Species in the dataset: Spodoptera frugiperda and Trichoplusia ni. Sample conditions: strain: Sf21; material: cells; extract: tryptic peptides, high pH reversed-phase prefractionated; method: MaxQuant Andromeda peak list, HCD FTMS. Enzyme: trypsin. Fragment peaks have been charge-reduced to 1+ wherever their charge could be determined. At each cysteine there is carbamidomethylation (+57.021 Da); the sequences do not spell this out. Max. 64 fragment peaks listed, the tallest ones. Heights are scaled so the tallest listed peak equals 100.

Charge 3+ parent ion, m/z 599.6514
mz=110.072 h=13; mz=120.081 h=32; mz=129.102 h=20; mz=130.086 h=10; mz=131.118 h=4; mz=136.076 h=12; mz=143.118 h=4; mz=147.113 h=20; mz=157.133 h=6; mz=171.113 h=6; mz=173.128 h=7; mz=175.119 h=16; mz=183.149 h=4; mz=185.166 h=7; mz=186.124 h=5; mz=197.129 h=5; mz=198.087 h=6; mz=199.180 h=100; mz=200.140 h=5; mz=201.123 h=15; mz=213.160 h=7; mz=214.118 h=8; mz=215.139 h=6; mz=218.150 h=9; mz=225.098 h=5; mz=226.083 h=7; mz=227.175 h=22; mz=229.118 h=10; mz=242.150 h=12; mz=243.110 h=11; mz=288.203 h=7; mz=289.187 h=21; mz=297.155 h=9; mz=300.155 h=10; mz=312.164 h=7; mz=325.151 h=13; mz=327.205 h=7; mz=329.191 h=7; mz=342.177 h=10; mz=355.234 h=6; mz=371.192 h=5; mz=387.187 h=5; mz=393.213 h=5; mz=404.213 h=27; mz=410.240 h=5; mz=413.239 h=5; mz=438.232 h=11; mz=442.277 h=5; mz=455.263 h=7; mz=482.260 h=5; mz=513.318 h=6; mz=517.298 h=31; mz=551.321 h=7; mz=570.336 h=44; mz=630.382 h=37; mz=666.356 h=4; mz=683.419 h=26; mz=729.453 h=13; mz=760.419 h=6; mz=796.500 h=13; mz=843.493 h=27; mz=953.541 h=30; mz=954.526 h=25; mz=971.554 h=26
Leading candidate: EDNIETEAVIIGAIGPR (probable)
Mods: none | Elemental formula: C77H129N21O28 | Theoretical neutral mass: 1795.9316 Da | Intensity explained: 14% | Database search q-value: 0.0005 | Neutral mass: 1795.932 Da | Residues whose order the peaks leave open: E1-V9, G15-P16
Fragment assignments: 175.12 [y1], 312.16 [y3-NH3], 329.19 [y3], 442.28 [y4], 513.32 [y5], 570.34 [y6], 683.42 [y7], 796.50 [y8]